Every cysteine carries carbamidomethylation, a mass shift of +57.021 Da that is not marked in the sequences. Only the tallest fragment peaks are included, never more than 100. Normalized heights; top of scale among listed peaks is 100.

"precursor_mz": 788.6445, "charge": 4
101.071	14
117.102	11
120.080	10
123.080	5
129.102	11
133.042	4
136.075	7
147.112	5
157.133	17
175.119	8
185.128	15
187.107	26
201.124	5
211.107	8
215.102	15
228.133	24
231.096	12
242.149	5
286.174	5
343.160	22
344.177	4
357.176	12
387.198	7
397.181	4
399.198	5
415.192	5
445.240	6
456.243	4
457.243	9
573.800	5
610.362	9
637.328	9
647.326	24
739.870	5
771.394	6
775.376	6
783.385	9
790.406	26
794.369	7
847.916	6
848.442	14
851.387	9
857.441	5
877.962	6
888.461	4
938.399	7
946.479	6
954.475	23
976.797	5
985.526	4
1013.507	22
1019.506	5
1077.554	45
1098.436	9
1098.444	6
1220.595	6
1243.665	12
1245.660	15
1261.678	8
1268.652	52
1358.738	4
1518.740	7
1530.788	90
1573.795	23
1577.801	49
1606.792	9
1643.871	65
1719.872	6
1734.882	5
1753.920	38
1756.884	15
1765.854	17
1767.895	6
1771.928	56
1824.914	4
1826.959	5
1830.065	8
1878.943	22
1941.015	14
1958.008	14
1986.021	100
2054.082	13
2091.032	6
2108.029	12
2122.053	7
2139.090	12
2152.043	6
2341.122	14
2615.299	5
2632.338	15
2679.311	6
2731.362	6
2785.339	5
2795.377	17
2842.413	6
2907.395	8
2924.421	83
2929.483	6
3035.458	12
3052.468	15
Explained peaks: y1 at 175.12, y5 at 647.33, y6 at 794.37, y7 at 851.39, y8 at 938.40, y9 at 1098.44, y19 at 2341.12, y20++ at 1220.60, y23 at 2795.38, y24 at 2924.42, y25 at 3052.47, b2 at 228.13, b3 at 357.18, b4 at 456.24, b16 at 1941.02, b17 at 2054.08, y2-NH3 at 344.18, y22-NH3 at 2679.31, y23-CH4SO at 2731.36, y24-NH3 at 2907.40, y25-NH3 at 3035.46, b2-NH3 at 211.11, imm(Q) at 101.07, imm(F) at 120.08, imm(C(cam)) at 133.04
Peptide call: VQEVQQVSTNKRPLWFICSGM[Oxidation]GTQWR (prob. 0.99)
Chemical formula: C138H215N41O40S2
Theoretical neutral mass: 3150.5491 Da
Intensity explained: 23%
Protein: Fatty acid synthase (Fasn, P19096)
Observed mass: 3150.549 Da
Residues the ladder does not order: S8-F16, G22-W25

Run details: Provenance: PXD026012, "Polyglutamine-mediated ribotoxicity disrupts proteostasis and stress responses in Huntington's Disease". The study's record names Homo sapiens and Mus musculus. The sample: method: HCD, Orbitrap MS/MS peak list (MaxQuant). The protease here was trypsin. These are deconvoluted peaks, so an ion of higher charge, the precursor included, can appear at its 1+ m/z.